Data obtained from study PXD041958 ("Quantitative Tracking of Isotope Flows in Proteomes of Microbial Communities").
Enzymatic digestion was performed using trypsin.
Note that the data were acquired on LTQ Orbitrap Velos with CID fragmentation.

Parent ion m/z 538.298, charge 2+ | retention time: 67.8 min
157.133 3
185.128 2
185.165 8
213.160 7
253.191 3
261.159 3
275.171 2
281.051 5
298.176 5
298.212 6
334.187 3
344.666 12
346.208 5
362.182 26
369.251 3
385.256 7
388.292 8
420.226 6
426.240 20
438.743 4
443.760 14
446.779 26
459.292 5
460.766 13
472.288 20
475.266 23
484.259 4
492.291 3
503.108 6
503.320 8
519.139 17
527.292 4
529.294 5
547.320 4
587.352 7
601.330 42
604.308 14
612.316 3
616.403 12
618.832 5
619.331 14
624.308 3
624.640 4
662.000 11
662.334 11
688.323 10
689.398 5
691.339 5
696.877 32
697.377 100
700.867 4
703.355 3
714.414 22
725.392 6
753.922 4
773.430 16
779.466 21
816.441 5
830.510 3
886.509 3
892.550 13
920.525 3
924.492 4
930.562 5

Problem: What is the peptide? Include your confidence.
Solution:
  [Gln->pyro-Glu]-QIHIESPLR (very strong, 99%)

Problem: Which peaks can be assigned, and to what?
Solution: 298.176: int. SPL, 334.187: a3, 362.182: b3, 385.256: y3, 426.240: y7^2+, 472.288: y4, 475.266: b4, 529.294: parent-H2O^2+, 601.330: y5, 604.308: b5, 691.339: b6, 714.414: y6

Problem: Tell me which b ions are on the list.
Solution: b3, b4, b5 and b6.

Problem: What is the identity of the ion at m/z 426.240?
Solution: The ion y7^2+ gives the peak at m/z 426.240; it corresponds to the last 7 residues (HIESPLR), charge 2+.

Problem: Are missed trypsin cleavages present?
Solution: No missed cleavages.

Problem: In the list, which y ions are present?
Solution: y3, y4, y5, y6 and y7.